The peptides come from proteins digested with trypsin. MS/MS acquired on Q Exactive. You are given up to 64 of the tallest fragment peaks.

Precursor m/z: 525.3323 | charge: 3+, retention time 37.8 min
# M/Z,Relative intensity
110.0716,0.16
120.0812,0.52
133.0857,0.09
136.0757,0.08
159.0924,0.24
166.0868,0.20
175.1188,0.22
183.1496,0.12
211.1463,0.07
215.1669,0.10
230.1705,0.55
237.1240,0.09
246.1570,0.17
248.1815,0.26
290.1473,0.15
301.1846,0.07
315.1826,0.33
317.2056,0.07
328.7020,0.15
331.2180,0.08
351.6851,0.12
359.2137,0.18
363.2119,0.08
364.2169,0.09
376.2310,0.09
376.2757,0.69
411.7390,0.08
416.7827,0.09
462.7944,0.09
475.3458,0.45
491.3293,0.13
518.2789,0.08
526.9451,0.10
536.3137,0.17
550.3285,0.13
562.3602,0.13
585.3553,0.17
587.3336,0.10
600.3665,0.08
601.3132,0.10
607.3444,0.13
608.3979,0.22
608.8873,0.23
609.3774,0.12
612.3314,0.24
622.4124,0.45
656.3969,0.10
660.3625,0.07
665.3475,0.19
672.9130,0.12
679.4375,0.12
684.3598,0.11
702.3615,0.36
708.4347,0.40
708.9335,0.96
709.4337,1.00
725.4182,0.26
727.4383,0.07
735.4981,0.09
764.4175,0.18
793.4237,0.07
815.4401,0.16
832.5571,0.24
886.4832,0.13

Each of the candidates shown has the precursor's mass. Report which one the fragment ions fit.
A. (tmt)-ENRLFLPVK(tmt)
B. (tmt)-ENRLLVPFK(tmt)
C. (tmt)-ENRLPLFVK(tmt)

(tmt)-ENRLPLFVK(tmt), option C.

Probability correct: 99%
Fragment ions: 120.0812 is imm F, 230.1705 is intact tag, 315.1826 is b3++, 331.2180 is a1, 359.2137 is b1, 363.2119 is b4-NH3++, 376.2757 is y1, 411.7390 is b5-NH3++, 416.7827 is y5++, 475.3458 is y2, 550.3285 is b7++, 608.3979 is y8++, 612.3314 is b3-NH3, 622.4124 is y3, 725.4182 is b4-NH3, 735.4981 is y4, 832.5571 is y5